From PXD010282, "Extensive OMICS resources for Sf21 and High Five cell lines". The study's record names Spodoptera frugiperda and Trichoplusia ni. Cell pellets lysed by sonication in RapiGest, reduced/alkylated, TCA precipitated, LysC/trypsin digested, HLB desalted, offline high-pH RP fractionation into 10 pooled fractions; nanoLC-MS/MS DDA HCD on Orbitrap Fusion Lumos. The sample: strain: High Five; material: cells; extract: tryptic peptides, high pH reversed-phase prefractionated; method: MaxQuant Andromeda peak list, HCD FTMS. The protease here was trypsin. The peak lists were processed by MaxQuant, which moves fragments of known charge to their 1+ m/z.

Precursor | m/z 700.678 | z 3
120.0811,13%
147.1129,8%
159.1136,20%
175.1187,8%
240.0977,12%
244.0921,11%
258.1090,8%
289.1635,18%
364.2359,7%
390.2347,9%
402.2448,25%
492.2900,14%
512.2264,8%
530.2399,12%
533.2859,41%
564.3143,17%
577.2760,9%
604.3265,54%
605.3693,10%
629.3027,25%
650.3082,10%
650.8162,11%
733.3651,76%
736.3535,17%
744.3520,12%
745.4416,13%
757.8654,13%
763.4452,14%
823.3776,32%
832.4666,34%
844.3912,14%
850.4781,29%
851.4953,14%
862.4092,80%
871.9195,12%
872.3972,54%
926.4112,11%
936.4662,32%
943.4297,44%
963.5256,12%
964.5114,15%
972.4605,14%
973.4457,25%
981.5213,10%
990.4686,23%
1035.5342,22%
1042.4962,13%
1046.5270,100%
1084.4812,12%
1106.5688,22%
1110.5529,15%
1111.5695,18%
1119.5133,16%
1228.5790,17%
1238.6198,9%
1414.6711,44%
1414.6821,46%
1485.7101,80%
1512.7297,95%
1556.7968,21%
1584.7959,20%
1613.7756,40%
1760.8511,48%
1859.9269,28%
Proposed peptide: LIHQLSASMEQEEAMINR [high]
Modified residues: none
Molecular formula: C87H146N26O30S2
Calculated monoisotopic mass: 2099.0140 Da
Matched intensity: 34%
Cleavages seen: 14 of 17
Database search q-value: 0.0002
Neutral mass: 2099.012 Da
Peak identities: 862.4092 y7; 733.3651 y6; 604.3265 y5; 533.2859 y4; 832.4666 b8-H2O; 850.4781 b8; 973.4457 y8-NH3; 402.2448 y3; 990.4686 y8; 289.1635 y2; 1119.5133 y9; 1110.5529 b10; 844.3912 y7-H2O; 763.4452 b7; 492.2900 b4; 972.4605 y8-H2O; 745.4416 b7-H2O; 981.5213 b9; 605.3693 b5; 1238.6198 b11; 175.1187 y1; 364.2359 b3